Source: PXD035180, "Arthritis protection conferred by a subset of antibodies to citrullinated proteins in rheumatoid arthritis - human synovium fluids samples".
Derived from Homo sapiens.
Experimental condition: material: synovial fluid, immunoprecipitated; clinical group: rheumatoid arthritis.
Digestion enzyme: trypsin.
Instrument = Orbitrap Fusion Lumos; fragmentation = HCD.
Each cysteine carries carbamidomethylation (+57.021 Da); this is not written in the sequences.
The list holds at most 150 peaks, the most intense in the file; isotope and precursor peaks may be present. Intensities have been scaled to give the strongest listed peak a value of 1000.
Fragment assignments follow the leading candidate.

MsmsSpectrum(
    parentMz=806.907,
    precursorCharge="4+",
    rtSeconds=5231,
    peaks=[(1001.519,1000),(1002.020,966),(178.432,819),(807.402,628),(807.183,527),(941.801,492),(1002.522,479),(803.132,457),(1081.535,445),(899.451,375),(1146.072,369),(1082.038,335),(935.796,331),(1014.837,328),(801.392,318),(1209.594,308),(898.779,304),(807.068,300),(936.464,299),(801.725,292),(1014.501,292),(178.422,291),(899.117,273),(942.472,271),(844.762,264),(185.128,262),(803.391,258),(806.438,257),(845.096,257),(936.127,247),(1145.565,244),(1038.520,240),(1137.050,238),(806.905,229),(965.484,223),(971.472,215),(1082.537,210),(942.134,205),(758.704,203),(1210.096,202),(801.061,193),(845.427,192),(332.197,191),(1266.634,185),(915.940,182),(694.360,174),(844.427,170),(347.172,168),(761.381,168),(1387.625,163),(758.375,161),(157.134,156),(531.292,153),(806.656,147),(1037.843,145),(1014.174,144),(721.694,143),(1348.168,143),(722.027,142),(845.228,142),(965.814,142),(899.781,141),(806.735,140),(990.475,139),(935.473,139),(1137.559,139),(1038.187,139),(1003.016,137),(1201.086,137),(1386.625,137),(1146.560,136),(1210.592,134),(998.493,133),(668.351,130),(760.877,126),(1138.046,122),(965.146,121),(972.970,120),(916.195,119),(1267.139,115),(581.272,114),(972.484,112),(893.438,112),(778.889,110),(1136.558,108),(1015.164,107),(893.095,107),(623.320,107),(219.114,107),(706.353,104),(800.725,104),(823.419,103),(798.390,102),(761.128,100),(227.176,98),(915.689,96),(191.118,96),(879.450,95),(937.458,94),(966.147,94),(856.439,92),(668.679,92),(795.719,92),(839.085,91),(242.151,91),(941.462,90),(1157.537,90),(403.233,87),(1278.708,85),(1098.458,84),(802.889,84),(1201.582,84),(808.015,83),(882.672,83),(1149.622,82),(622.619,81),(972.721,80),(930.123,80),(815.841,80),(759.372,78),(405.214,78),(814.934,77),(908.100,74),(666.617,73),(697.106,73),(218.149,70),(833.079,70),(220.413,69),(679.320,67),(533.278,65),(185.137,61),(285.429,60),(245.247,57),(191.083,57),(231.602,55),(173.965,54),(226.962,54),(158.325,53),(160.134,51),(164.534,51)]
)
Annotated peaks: 218.149 is y2, 823.419 is y7, 1149.622 is y10, 814.934 is y14++, 879.450 is y15++, 1001.519 is y17++, 1081.535 is y18++, 1145.565 is y19++, 1209.594 is y20++, 898.779 is y22+++, 941.462 is y23+++, 965.146 is y24+++, 1014.174 is y25+++, 760.877 is y25++++, 1037.843 is y26+++, 185.128 is b2, 332.197 is b3, 403.233 is b4, 531.292 is b5, 694.360 is b6, 801.392 is b20+++, 844.427 is b21+++, 1136.558 is y19-H2O++, 1137.050 is y19-NH3++, 1201.086 is y20-NH3++, 157.134 is a2, 806.905 is parent++++, 347.172 is internal FAQ, 405.214 is internal QYL, 761.128 is y25++++ M+1, 761.381 is y25++++ M+2, 801.725 is b20+++ M+1, 844.762 is b21+++ M+1, 845.096 is b21+++ M+2, 845.427 is b21+++ M+3, 899.117 is y22+++ M+1, 899.451 is y22+++ M+2, 899.781 is y22+++ M+3, 965.484 is y24+++ M+1, 965.814 is y24+++ M+2, 966.147 is y24+++ M+3, 1002.020 is y17++ M+1, 1002.522 is y17++ M+2, 1003.016 is y17++ M+3, 1014.501 is y25+++ M+1, 1014.837 is y25+++ M+2, 1015.164 is y25+++ M+3, 1038.187 is y26+++ M+1, 1038.520 is y26+++ M+2, 1082.038 is y18++ M+1, 1082.537 is y18++ M+2, 1137.559 is y19-NH3++ M+1, 1146.072 is y19++ M+1, 1201.582 is y20-NH3++ M+1, 1210.096 is y20++ M+1, 1210.592 is y20++ M+2
Candidate: IAFAQYLQQCPFEDHVKLVNEVTEFAK (almost certain, 99%)
Mods: only the fixed ones | Elemental formula: C148H222N36O43S | Bonds covered: 16 of 26 | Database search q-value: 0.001 | From protein: Albumin (ALB, P02768) | Location: 49-75 | Taxon: Homo sapiens | Observed mass: 3223.599 Da | Peptide ends: one end was not made by the enzyme